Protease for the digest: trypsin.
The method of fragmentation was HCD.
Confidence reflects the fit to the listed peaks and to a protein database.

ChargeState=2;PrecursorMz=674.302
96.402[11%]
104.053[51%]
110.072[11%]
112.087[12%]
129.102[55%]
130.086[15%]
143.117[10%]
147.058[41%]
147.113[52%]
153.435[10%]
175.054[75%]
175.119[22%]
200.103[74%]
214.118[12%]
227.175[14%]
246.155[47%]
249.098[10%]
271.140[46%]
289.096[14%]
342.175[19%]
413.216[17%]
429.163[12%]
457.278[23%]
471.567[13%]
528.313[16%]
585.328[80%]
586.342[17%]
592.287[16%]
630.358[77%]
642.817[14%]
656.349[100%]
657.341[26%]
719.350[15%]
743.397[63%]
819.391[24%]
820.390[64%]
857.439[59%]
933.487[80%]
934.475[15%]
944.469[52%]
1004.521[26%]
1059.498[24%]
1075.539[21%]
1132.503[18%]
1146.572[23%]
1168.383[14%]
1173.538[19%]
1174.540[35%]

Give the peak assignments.
147.11 y1 +K, 457.28 y5, 528.31 y6 +A, 585.33 y7 +G, 743.40 y9 +SA, 857.44 y10 +N, 944.47 y11 +S, 1059.50 y12 +D, 1173.54 y13 +N, 175.05 b1 +[Carbamyl]-M, 289.10 b2 +N, 129.10 y1-H2O, 130.09 y1-NH3, 147.06 a1, 200.10 internal AGA, 104.05 immonium M

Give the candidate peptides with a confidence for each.
[Carbamyl]-MNDSNSAGAGGPVK - 0.99

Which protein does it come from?
Ras-related protein Rab-8B (RAB8B, Q92930), residues 177 to 190.

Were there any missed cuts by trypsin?
None.